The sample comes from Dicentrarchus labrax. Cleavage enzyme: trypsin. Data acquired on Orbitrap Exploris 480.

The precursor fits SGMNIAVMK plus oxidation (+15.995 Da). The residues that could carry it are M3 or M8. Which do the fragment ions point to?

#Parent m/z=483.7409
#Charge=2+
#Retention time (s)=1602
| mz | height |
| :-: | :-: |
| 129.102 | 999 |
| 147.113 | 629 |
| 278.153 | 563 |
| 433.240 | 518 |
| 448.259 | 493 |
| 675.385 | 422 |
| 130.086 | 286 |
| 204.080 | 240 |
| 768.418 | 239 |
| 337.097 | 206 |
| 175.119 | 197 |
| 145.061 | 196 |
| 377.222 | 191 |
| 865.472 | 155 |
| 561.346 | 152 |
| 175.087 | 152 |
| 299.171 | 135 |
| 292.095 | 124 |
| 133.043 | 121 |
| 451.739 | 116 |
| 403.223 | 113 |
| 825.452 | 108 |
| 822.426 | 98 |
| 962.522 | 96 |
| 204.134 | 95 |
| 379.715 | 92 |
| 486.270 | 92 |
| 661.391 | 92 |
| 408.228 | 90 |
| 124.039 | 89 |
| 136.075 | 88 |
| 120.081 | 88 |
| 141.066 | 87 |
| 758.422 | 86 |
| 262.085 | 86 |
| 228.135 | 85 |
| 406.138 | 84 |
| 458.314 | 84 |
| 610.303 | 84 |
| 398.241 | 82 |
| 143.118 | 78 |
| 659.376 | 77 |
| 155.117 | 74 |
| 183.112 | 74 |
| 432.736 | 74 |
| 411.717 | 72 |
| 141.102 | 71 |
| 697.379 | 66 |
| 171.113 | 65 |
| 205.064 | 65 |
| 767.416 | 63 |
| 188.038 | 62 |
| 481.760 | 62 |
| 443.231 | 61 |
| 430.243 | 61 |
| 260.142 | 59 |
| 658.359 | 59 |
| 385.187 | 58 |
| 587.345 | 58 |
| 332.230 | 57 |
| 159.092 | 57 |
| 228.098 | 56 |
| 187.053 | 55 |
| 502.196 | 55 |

The site is M3, and the peptide is written SGM[Oxidation]NIAVMK. y2 at 278.153, y4 at 448.259 and y6 at 675.385: consistent with M3, not with M8.

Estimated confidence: almost certain, 99%
Peaks accounted for:
129.102 → y1-18
130.086 → y1-17
145.061 → b2
147.113 → y1
228.098 → b3-64
260.142 → y2-18
278.153 → y2
292.095 → b3
299.171 → internal-NIA
377.222 → y3
379.715 → y7-64(2+)
398.241 → internal-NIAV
406.138 → b4
411.717 → y7(2+)
448.259 → y4
451.739 → precursor-64(2+)
502.196 → b5-17
561.346 → y5
658.359 → y6-17
675.385 → y6
758.422 → y7-64
822.426 → y7